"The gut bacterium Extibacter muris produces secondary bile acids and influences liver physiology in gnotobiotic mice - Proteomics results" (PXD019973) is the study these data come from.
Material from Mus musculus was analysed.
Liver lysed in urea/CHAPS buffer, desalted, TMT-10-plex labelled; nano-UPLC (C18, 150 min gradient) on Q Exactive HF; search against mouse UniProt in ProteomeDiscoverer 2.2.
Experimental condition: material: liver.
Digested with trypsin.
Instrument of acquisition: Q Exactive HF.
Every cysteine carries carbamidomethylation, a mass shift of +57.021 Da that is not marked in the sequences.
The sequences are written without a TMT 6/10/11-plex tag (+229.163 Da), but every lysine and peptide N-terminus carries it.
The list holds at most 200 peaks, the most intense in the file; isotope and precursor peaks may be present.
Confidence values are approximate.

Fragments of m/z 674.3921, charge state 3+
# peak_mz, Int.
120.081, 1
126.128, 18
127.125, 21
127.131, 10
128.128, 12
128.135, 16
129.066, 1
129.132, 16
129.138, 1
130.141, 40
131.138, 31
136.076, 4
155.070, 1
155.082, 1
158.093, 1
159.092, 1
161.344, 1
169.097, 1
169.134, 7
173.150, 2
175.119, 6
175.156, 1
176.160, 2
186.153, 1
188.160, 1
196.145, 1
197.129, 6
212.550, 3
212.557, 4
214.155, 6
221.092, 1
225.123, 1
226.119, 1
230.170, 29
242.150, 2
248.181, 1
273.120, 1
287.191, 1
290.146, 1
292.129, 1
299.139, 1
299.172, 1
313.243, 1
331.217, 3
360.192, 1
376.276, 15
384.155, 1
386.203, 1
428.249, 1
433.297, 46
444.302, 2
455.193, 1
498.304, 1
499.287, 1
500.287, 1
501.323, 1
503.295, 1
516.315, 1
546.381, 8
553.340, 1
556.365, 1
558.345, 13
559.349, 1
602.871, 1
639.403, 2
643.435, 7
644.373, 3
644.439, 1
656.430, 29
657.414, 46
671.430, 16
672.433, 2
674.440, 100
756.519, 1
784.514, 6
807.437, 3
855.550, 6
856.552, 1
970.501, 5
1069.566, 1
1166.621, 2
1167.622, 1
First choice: TLGGILAPVYYGALIDR
Confidence: 0.99
Molecular formula: C92[13C]4H154N21[15N]O25 | Explained intensity: 49% | Protein: Solute carrier organic anion transporter family member 1B2 (Slco1b2, Q9JJL3) | Residues: 577-593
Assigned peaks:
126.128 → tag reporter
127.125 → tag reporter
127.131 → tag reporter
128.128 → tag reporter
128.135 → tag reporter
129.132 → tag reporter
129.138 → tag reporter
130.141 → tag reporter
131.138 → tag reporter
136.076 → imm. Y
158.093 → y1-NH3
175.119 → y1
230.170 → whole tag
242.150 → int GAL
273.120 → y2-NH3
290.146 → y2
292.129 → int YGA
331.217 → b1
360.192 → int PVY
384.155 → int YYG
386.203 → y3-NH3
444.302 → b2
455.193 → int YYGA
498.304 → y4-H2O
499.287 → y4-NH3
501.323 → b3
516.315 → y4
558.345 → b4
559.349 → b4 isotope
643.435 → a5
644.373 → y6
644.439 → a5 isotope
671.430 → b5
672.433 → b5 isotope
756.519 → a6
784.514 → b6
807.437 → y7
855.550 → b7
856.552 → b7 isotope
970.501 → y8
1069.566 → y9
1166.621 → y10
1167.622 → y10 isotope